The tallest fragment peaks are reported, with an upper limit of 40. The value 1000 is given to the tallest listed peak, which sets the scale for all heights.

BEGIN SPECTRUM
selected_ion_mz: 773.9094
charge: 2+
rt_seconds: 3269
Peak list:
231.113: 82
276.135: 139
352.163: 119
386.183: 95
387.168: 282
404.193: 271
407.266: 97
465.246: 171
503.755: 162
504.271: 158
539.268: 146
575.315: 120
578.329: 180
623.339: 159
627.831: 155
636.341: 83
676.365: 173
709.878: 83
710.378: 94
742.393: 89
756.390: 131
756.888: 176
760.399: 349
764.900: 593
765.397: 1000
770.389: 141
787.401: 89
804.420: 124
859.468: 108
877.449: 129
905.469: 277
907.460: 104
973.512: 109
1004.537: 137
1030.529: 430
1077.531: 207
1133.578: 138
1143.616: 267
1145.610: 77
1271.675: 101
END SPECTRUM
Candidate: QFQLGNVHTDFIK
Match confidence: 0.99
PTMs: none
Formula: C71H107N19O20
Error: +6.6 ppm
Explained intensity: 62%
Cleavages seen: 9 of 12
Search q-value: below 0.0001
Precursor neutral mass: 1545.804 Da
Order not shown by the fragments: T9-D10, F11-K13
Annotation:
ion	m/z
b2	276.14
b3-H2O	386.18
b3-NH3	387.17
b3	404.19
y3	407.27
y5	623.34
y11-NH3^2+	627.83
y11^2+	636.34
y12^2+	709.88
y12^2+ M+1	710.38
y6-H2O	742.39
y6	760.40
precursor-H2O^2+	764.90
precursor-NH3^2+	765.40
b7-NH3	770.39
y7	859.47
y8	973.51
y9	1030.53
y10	1143.62
y11	1271.68

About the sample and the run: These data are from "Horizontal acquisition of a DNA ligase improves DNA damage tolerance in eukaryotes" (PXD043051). The sample was sourced from Adineta vaga. For digestion, trypsin was used. Run on timsTOF Pro.